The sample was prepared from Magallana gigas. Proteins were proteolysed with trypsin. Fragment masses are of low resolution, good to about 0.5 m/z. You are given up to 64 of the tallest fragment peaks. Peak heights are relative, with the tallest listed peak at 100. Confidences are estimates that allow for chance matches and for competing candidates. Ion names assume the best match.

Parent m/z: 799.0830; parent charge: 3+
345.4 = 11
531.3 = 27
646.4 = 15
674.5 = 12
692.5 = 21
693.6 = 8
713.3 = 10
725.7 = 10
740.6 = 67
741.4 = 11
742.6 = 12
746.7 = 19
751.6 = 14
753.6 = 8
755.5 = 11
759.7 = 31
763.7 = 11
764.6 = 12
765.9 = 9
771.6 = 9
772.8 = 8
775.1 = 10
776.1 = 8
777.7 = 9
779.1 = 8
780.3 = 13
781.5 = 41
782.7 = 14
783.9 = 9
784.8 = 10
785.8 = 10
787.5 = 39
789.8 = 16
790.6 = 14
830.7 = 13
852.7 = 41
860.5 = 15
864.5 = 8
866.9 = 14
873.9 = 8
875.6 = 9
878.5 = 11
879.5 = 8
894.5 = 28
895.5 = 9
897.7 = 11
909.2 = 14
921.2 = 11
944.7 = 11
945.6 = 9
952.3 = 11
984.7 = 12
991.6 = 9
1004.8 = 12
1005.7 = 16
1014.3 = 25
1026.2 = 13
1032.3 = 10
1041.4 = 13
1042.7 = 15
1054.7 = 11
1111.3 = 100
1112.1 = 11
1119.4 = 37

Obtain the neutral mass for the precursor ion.
2394.227 Da, which is the difference m/z − 1.00728 multiplied by 3.

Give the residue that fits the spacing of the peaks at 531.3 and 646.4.
The separation is 115.1, consistent with aspartate (D) at residue mass 115.0.

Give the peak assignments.
345.4 -> y3; 531.3 -> y5; 646.4 -> y6; 674.5 -> b7-H2O; 692.5 -> b7; 693.6 -> b7 13C; 751.6 -> b13(2+); 759.7 -> y13(2+); 852.7 -> y14(2+); 860.5 -> b8-H2O; 875.6 -> b15(2+); 878.5 -> b8; 879.5 -> b8 13C; 894.5 -> y8; 895.5 -> y8 13C; 909.2 -> y15(2+); 991.6 -> b9; 1014.3 -> y17(2+); 1026.2 -> b18(2+); 1054.7 -> b19(2+); 1111.3 -> b20(2+); 1119.4 -> y19(2+)

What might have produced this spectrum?
GTPLPIIWIAEYFTFDGEGIR (firm)

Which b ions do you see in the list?
b7, b8, b9, b13, b15, b18, b19 and b20.

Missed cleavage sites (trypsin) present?
No, none.